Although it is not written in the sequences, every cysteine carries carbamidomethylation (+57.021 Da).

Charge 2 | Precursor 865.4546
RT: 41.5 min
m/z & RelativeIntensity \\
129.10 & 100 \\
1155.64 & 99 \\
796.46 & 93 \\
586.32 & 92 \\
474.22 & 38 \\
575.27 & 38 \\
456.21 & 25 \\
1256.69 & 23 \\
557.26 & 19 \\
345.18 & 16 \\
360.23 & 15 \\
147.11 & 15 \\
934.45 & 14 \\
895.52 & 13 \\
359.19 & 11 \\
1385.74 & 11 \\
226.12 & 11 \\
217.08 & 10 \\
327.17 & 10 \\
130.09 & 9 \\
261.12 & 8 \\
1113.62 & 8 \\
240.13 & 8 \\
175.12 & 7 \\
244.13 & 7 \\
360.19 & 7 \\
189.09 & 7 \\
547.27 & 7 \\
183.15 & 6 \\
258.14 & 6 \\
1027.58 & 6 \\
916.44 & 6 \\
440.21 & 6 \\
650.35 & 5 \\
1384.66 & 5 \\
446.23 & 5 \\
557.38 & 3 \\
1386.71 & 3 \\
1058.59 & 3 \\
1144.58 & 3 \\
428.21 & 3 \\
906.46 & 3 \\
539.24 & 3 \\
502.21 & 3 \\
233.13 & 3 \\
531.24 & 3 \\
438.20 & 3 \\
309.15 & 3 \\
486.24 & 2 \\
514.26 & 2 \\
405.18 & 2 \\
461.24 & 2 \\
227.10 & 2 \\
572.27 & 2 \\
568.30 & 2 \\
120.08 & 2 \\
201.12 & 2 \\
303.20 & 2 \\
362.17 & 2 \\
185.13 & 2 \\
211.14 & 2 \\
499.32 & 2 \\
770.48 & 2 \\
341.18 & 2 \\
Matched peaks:
y1+ +K	147.11
y3+ +GV	303.20
y6+ +PEG	586.32
y8+ +PI	796.46
y9+ +V	895.52
y10+ +Y	1058.59
y11+ +P	1155.64
y12+ +T	1256.69
b2+ +TD	217.08
b3+ +K	345.18
b4+ +E	474.22
b5+ +T	575.27
b8+ +PYV	934.45
b10+ +PI	1144.58
y1-H2O+	129.10
y1-NH3+	130.09
y6-H2O+	568.30
b3-H2O+	327.17
b4-H2O+	456.21
b5-H2O+	557.26
b8-H2O+	916.44
a2+	189.09
a4+	446.23
a5+	547.27
a8+	906.46
int(PI-CO)	183.15
int(PI)	211.14
int(PE)	227.10
int(PY-CO)	233.13
int(KE-H2O)	240.13
int(DK)	244.13
int(KE)	258.14
int(PY)	261.12
int(KET-H2O)	341.18
int(KET)	359.19
int(PYV)	360.19
int(TPY)	362.17
int(PEGGV)	440.21
int(TPYV)	461.24
Putative peptide: TDKETPYVPIPEGGVK
Confidence: very high
Formula: C78H124N18O26; Theoretical neutral mass: 1728.8934 Da; Error: +0.7 ppm; Matched intensity: 87%; Cleavages seen: 10 of 15; Protein's organism: Escherichia coli; Stretches of unproven order: T1-D2, P9-I10, P11-G13, G14-V15

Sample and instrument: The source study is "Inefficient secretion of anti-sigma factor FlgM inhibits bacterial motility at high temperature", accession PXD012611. The sample material stems from Escherichia coli. Digestion enzyme: trypsin. Acquisition instrument: Q Exactive.